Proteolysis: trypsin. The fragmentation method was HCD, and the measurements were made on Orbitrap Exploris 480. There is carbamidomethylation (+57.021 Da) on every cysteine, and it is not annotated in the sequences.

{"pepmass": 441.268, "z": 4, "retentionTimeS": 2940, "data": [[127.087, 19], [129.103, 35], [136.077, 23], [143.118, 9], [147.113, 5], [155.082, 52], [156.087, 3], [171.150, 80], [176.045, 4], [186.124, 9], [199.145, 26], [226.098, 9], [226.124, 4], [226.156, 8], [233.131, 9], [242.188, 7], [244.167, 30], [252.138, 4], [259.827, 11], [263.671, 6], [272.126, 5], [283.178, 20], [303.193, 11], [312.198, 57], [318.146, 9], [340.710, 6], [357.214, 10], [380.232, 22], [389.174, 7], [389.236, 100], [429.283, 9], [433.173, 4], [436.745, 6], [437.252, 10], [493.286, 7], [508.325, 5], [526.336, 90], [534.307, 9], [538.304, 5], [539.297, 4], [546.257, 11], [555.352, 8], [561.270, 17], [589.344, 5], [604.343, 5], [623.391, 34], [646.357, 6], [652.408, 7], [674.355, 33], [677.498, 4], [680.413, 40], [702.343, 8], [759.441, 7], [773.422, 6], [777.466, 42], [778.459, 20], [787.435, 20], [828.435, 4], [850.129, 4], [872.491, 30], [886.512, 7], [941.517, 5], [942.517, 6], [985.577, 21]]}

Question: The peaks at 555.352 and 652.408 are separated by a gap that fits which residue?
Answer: The separation is 97.056, consistent with proline (P) at residue mass 97.053.

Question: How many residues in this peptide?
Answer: Length: 17 residues.

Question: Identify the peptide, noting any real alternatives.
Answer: {"VVIKDPYGLPGPPGKPK": 0.90}

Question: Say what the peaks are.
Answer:
y1 147.113
y2 244.167
y4 429.283
y5 526.336
y5++ 263.671
y6 623.391
y6++ 312.198
y7 680.413
y7++ 340.710
y8 777.466
y8++ 389.236
y8+++ 259.827
y12++ 604.343
b2 199.145
b5 555.352
b6 652.408
b8 872.491
b8++ 436.745
b9 985.577
b9++ 493.286
y1-H2O 129.103
y2-H2O 226.156
a2 171.150
int PG-CO 127.087
int PG 155.082
int GK 186.124
int IK 242.188
int PGK 283.178
int PYG 318.146
int IKD 357.214
int PPGK 380.232
int DPYG 433.173
int PGPPGK 534.307
imm. Y 136.077
int PG isotope 156.087

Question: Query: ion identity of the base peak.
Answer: Identity of m/z 389.236: y8++ - the last 8 residues (PGPPGKPK), charge 2+.

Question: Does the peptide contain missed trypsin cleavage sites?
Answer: The missed-cleavage count is 1, with no cut after K4.